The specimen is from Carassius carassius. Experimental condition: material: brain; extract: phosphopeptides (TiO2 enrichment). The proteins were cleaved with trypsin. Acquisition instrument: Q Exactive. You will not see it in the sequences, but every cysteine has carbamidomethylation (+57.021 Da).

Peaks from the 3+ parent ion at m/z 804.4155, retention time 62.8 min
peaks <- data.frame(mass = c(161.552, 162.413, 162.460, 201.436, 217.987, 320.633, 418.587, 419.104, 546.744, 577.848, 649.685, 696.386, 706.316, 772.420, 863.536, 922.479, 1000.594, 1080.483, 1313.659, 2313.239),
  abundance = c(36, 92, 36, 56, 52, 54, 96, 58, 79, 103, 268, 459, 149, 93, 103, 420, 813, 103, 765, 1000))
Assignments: 696.386: y7, 922.479: y9, 706.316: y14^2, 863.536: b8, 1000.594: b9, 577.848: b11^2, 1313.659: y14-98
Best hit: RIINLGPVHPGPAS(ph)PEPQPAGAR 60%